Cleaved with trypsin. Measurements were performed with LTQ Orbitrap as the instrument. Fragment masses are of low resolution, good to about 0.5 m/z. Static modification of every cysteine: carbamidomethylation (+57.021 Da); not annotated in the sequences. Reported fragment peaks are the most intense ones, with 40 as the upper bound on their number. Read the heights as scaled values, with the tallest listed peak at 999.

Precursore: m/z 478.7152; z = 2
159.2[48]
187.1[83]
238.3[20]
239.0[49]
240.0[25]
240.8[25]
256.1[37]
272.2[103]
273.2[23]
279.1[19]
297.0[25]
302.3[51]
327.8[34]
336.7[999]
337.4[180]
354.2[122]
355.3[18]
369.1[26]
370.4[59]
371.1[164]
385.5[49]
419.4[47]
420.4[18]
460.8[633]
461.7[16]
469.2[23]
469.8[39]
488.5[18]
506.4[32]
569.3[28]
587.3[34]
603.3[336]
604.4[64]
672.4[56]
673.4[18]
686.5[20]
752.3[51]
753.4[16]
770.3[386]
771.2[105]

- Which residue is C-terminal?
  Arginine, symbol R.

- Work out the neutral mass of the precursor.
  It is 955.416 Da, since (m/z − 1.00728) × 2 gives that value.

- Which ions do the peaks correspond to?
  272.2 (y(2)+ +PR), 419.4 (y(3)+ +F), 506.4 (y(4)+ +S), 603.3 (y(5)+ +P), 302.3 (y(5)++), 770.3 (y(6)+ +S(+79.97)), 187.1 (b(2)+ +SV), 354.2 (b(3)+ +S(+79.97)), 672.4 (y(6)-H3PO4+), 752.3 (y(6)-H2O+), 336.7 (y(6)-H3PO4++), 256.1 (b(3)-H3PO4+), 587.3 (b(6)-H3PO4+), 159.2 (a(2)+), 469.8 (p-H2O++), 355.3 (b(3)+ 13C), 420.4 (y(3)+ 13C), 604.4 (y(5)+ 13C), 673.4 (y(6)-H3PO4+ 13C), 771.2 (y(6)+ 13C)

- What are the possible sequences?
  SVS(+79.97)PSFPR
Confidence in the match: confident

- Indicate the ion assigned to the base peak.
  The annotation at m/z 336.7 is y(6)-H3PO4++, which stands for the last 6 residues (SPSFPR), charge 2+ after loss of phosphoric acid.